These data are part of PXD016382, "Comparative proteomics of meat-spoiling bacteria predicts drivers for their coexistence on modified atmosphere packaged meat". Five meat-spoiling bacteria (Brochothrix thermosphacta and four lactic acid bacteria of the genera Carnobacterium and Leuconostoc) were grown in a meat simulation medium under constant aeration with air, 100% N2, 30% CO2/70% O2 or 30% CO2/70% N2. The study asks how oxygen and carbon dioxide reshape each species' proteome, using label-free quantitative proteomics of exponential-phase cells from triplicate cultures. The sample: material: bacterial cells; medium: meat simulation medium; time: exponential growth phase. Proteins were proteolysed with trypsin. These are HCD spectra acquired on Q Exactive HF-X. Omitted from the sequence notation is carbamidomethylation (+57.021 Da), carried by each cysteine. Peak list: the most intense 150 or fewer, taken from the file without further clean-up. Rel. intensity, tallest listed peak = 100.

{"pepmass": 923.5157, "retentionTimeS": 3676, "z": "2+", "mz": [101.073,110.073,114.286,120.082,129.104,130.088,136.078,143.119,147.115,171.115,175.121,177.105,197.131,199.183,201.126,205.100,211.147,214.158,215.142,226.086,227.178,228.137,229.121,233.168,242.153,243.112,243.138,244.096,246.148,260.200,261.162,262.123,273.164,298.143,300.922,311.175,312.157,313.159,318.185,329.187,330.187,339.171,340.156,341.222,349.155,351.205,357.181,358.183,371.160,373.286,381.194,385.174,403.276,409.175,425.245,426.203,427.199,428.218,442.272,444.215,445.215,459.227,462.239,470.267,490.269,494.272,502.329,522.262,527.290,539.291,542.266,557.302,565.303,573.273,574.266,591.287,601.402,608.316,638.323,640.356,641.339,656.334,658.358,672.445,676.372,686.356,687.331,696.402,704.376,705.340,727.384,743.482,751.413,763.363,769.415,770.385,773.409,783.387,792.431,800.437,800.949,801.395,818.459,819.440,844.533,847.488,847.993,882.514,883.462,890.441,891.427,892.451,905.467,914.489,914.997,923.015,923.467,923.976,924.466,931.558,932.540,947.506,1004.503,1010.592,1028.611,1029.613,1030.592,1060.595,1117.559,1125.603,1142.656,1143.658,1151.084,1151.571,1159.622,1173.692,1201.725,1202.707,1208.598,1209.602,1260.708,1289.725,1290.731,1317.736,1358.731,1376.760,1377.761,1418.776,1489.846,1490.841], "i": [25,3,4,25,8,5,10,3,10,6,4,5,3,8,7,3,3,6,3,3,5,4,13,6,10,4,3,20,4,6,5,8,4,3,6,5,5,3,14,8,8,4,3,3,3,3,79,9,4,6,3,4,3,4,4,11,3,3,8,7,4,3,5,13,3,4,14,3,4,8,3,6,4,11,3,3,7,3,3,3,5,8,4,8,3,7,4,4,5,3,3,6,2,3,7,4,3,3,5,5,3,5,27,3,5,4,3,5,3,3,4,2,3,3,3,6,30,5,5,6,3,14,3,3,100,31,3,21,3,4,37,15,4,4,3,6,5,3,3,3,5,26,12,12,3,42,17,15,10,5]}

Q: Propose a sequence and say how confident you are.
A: IDQLSFNPSTAAVELLK - 99%

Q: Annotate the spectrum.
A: imm(Q) = 101.073, imm(F) = 120.082, y1-H2O = 129.104, y1-NH3 = 130.088, AV-CO internal = 143.119, y1 = 147.115, AV internal = 171.115, LL-CO internal = 199.183, a2 = 201.126, QL-CO internal = 214.158, EL-CO internal = 215.142, LL internal = 227.178, b2 = 229.121, QL internal = 242.153, EL internal = 243.138, DQ internal = 244.096, y2 = 260.200, FN internal = 262.123, a3 = 329.187, b3-H2O = 339.171, b3-NH3 = 340.156, SFN internal = 349.155, b3 = 357.181, b3+i = 358.183, y3 = 373.286, PSTAA internal = 428.218, a4 = 442.272, DQLS internal = 444.215, DQLS internal+i = 445.215, LSFN internal = 462.239, b4 = 470.267, y4 = 502.329, PSTAAV internal = 527.290, b5-H2O = 539.291, b5 = 557.302, y5 = 601.402, a6 = 676.372, b6-H2O = 686.356, b6 = 704.376, y7 = 743.482, b7-NH3 = 801.395, y8 = 844.533, p-NH3²⁺ = 914.997, y9 = 931.558, y10-H2O = 1010.592, y10 = 1028.611, y10+i = 1029.613, y11 = 1142.656, y11+i = 1143.658, y12 = 1289.725, y12+i = 1290.731, y13 = 1376.760, y13+i = 1377.761, y14 = 1489.846, y14+i = 1490.841